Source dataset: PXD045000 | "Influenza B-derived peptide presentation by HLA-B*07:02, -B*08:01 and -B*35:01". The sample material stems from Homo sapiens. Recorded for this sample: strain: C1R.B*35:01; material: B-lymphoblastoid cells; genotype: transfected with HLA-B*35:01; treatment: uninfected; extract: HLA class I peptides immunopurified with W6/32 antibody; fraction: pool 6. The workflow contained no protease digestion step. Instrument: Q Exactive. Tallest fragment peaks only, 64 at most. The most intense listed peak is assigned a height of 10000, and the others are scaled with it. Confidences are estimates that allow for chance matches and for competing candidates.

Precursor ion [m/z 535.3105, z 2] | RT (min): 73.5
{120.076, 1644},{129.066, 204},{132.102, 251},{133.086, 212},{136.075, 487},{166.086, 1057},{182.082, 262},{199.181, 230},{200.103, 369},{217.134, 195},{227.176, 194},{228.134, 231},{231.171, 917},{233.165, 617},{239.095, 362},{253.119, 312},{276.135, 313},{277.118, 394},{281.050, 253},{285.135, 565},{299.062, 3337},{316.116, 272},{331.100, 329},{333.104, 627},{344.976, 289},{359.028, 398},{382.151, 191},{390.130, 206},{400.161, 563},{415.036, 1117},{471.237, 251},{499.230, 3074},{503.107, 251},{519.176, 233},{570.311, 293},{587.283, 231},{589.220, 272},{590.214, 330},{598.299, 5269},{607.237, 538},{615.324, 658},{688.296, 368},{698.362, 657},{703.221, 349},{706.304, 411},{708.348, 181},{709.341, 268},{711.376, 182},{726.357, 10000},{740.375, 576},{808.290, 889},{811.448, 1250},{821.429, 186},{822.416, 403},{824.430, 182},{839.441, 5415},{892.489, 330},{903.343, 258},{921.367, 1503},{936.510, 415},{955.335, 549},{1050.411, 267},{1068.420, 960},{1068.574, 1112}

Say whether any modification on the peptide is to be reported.
No, nothing to report.

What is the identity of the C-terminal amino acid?
Valine, i.e. V.

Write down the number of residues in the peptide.
Residues: 9.

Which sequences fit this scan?
HFDVVQLLV (prob. 0.99)

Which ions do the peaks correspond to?
b6 = 726.357 | b7 = 839.441 | b5 = 598.299 | b4 = 499.230 | a7 = 811.448 | y2 = 231.171 | a6 = 698.362 | b2 = 285.135 | b3 = 400.161 | b7-NH3 = 822.416 | a4 = 471.237 | internal-VQ = 228.134 | internal-LL-CO = 199.181 | internal-LL = 227.176 | b3-H2O = 382.151 | b7-H2O = 821.429 | b6-H2O = 708.348

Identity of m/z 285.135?
You are looking at b2 at m/z 285.135, which corresponds to the first 2 residues (HF), charge 1+.

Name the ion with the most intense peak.
Ion: b6. m/z: 726.357. Corresponds to the first 6 residues (HFDVVQ), charge 1+.

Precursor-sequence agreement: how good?
The error is +9.0 ppm relative to the theoretical m/z of 535.3057.